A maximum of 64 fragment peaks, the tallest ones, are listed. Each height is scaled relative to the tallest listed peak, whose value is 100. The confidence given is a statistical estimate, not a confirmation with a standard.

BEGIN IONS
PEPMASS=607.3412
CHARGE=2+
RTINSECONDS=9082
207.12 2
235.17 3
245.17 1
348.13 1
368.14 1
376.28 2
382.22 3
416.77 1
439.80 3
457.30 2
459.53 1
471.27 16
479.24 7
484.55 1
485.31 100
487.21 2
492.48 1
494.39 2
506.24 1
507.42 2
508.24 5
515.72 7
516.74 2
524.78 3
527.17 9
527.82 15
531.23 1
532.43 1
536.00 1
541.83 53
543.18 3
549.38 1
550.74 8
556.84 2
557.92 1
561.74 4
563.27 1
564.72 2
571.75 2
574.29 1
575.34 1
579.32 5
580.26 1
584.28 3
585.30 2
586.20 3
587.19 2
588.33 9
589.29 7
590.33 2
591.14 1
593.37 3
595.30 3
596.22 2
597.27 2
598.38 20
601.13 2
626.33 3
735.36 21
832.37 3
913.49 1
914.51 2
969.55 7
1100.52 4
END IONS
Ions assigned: y2 +IL 245.17 | y3 +H 382.22 | y4 +P 479.24 | y5 +F 626.33 | b3 +[+229.1629]-TQE 588.33 | b4 +F 735.36 | b5 +P 832.37 | b6 +H 969.55 | b6++ 485.31 | b7++ +I 541.83 | p-H2O++ 598.38
Sequence: [+229.1629]-TQEFPHIL
Assignment confidence: near certain
Error: -2.2 ppm
Matched intensity: 59%
From protein: Endoplasmic reticulum aminopeptidase 1 (Erap1, Q9JJ22)
Taxon: Rattus norvegicus
Measured neutral mass: 1212.668 Da
Peptide ends: one end was not made by the enzyme
Stretches of unproven order: T1-E3

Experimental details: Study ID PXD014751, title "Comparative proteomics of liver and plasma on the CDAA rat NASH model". Sample origin: Rattus norvegicus. Experimental condition: strain: Han Wistar (RjHan:WI); time: 12 weeks on diet; diet: CDAA and CSAA animals mixed in one TMT plex. Proteins were cut into peptides with trypsin. Instrument = Orbitrap Fusion Lumos; fragmentation = CID. Low-resolution MS/MS; allow 0.5 m/z on fragment masses.